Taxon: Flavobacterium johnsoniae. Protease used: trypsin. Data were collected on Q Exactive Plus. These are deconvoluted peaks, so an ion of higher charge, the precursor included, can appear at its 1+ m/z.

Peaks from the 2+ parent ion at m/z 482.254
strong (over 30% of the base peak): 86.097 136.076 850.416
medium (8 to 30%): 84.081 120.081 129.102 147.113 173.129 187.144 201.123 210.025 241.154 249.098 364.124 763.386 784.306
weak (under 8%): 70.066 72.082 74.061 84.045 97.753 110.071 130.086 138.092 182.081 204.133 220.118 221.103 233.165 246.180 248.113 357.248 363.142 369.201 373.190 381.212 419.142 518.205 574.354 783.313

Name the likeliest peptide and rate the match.
* LSSDTDVVK (very high)

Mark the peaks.
72.08 immonium V | 74.06 immonium T | 84.08 immonium K-NH3 | 86.10 immonium L/I | 129.10 y1-H2O | 130.09 y1-NH3 | 147.11 y1 | 173.13 a2 | 201.12 b2 | 246.18 y2 | 373.19 y7-H2O++ | 419.14 internal-SDTD | 763.39 y7 | 850.42 y8

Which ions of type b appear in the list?
b2.

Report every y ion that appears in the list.
y1, y2, y7 and y8.

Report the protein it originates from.
Chromosome partitioning protein ParA (BKM63_22040, A0A1J7CIU8), residues 33 to 41; it is shared, with other genes numbering 1.